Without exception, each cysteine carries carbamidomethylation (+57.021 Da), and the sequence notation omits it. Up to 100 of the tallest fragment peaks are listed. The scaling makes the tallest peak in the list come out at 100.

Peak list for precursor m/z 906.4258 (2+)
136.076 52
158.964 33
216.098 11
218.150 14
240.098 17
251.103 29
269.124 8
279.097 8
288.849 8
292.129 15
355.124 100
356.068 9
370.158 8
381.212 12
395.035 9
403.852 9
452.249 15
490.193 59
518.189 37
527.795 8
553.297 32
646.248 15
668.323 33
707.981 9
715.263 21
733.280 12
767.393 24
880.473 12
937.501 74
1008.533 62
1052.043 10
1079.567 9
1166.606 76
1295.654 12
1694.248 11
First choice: [Gln->pyro-Glu]-QQDYQSAAGLVDTAYAK 99%
Elemental formula: C79H118N20O29
Explained intensity: 85%
Bond coverage: 14 of 16
Protein match: Putative iron/lead transporter (NVIE_013460, A0A060HJ83)
Measured neutral mass: 1810.837 Da
Assignments: 136.076 (Imm-Y) | 216.098 (int QS) | 218.150 (y2) | 240.098 (b2) | 251.103 (int DY-CO) | 279.097 (int DY) | 292.129 (int YQ) | 355.124 (b3) | 381.212 (y3) | 452.249 (y4) | 490.193 (a4) | 518.189 (b4) | 553.297 (y5) | 646.248 (b5) | 668.323 (y6) | 715.263 (b6-H2O) | 733.280 (b6) | 767.393 (y7) | 880.473 (y8) | 937.501 (y9) | 1008.533 (y10) | 1079.567 (y11) | 1166.606 (y12)

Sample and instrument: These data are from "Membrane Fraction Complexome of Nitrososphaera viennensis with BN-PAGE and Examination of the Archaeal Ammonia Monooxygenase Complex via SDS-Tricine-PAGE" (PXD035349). The sample comes from Nitrososphaera viennensis EN76. Sample details: strain: EN76; material: membrane fraction; medium: freshwater medium with ammonium chloride and pyruvate; setting: continuous bioreactor culture; extract: n-dodecyl-beta-D-maltoside solubilised membrane proteins, gel bands. Digestion was done with trypsin. The measurements were made on Q Exactive HF. These are deconvoluted peaks, so an ion of higher charge, the precursor included, can appear at its 1+ m/z.